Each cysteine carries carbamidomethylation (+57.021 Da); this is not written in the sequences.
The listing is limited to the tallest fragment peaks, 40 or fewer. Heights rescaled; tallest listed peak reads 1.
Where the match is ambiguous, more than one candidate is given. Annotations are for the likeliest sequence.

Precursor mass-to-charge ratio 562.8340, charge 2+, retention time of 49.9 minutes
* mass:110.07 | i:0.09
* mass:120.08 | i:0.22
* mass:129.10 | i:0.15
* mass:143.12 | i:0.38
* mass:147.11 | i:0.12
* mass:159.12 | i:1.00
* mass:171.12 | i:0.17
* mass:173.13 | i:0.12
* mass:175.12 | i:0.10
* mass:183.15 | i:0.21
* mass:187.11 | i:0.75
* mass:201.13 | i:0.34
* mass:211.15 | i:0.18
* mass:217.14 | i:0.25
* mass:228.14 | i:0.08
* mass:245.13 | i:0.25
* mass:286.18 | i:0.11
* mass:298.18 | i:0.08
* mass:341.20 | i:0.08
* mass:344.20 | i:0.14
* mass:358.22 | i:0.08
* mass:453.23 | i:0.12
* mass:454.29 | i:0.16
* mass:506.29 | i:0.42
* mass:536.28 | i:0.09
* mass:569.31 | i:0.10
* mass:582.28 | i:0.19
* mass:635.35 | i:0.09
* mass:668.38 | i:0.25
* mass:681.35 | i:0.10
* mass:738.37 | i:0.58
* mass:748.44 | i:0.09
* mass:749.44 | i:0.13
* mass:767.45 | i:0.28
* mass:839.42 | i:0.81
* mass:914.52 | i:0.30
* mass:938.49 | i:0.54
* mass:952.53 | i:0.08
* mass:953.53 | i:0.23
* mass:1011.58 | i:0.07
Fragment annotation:
147.11	y1 +K
341.20	y3 +GH
454.29	y4 +I
569.31	y5 +D
668.38	y6 +V
767.45	y7 +V
914.52	y8 +F
1011.58	y9 +P
506.29	y9(2+)
211.15	b2 +LP
358.22	b3 +F
129.10	y1-18
749.44	y7-18
183.15	a2
344.20	int(PFV)
110.07	imm. H
120.08	imm. F
Assignment: LPFVVDIGHK
Reliability: 99%
Modified residues: none
Molecular formula: C54H85N13O13
Error: +12.9 ppm
Share of listed intensity explained: 31%
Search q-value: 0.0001
Looks chimeric with: SVVTGVEMFR/2 at m/z 562.80, with y1 175.12, b2 187.11, b3 286.18, y3 453.23, y4 582.28, y5 681.35, y6 738.37, y7 839.42, y8 938.49

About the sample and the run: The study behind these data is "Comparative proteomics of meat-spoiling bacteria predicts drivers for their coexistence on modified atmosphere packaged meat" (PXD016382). Sample details: material: bacterial cells; medium: meat simulation medium; time: exponential growth phase. Digestion: trypsin. Acquired on Q Exactive HF-X with HCD.